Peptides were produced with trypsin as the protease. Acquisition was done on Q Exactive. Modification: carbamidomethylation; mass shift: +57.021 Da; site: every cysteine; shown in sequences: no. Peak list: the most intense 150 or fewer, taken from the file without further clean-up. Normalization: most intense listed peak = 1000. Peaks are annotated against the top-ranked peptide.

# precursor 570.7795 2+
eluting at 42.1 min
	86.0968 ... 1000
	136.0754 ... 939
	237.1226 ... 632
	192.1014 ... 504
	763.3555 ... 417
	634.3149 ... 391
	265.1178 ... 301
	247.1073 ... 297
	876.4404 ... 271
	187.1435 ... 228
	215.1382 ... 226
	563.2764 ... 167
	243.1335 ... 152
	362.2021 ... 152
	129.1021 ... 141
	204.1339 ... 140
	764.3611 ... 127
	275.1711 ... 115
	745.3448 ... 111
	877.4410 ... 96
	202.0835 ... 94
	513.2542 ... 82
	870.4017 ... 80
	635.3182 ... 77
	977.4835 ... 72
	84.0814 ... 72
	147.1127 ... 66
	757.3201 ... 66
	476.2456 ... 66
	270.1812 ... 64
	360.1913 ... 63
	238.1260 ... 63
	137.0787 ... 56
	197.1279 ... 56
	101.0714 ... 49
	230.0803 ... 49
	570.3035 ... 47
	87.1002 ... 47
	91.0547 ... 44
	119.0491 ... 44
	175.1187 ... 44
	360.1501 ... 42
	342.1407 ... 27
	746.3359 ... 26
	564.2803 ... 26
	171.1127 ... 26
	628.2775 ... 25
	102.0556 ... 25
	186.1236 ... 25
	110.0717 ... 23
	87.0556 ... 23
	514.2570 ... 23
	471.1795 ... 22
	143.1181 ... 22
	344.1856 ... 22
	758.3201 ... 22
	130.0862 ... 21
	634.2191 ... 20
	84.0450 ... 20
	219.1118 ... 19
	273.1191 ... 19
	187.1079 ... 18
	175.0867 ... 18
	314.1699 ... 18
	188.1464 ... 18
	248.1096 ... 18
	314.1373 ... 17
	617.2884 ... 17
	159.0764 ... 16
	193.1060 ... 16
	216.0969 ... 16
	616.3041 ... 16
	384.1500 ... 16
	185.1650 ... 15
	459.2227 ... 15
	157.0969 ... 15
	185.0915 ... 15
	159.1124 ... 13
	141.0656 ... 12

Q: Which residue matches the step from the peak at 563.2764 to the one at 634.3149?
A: Difference 71.0385, in line with alanine (A) (residue mass 71.0371).

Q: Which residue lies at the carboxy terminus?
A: K = lysine.

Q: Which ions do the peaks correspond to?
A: 84.0450 -> E-H2O immonium, 84.0814 -> K-NH3 immonium, 86.0968 -> L/I immonium, 87.0556 -> N immonium, 87.1002 -> L/I immonium M+1, 102.0556 -> E immonium, 129.1021 -> y_1-H2O, 130.0862 -> y_1-NH3, 136.0754 -> Y immonium, 137.0787 -> Y immonium M+1, 141.0656 -> internal-AS-H2O, 147.1127 -> y_1, 159.0764 -> internal-AS, 186.1236 -> y_2-H2O, 187.1079 -> y_2-NH3, 187.1435 -> internal-TI-CO, 188.1464 -> internal-TI-CO M+1, 197.1279 -> internal-TI-H2O, 202.0835 -> internal-SN, 204.1339 -> y_2, 215.1382 -> internal-TI, 216.0969 -> internal-SAG, 237.1226 -> a_2, 238.1260 -> a_2 M+1, 243.1335 -> internal-IE, 247.1073 -> b_2-H2O, 248.1096 -> b_2-H2O M+1, 265.1178 -> b_2, 273.1191 -> internal-ASN, 275.1711 -> y_3, 314.1699 -> internal-IEA, 360.1501 -> internal-ASNS, 360.1913 -> b_3-H2O, 362.2021 -> y_4, 459.2227 -> y_5-NH3, 476.2456 -> y_5, 563.2764 -> y_6, 564.2803 -> y_6 M+1, 616.3041 -> y_7-H2O, 617.2884 -> y_7-NH3, 634.3149 -> y_7, 635.3182 -> y_7 M+1, 745.3448 -> y_8-H2O, 746.3359 -> y_8-NH3, 763.3555 -> y_8, 764.3611 -> y_8 M+1, 876.4404 -> y_9, 877.4410 -> y_9 M+1, 977.4835 -> y_10

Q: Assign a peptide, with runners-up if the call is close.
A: YTIEASNSAGK
ID confidence: 99%

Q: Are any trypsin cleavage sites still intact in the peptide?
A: No, none.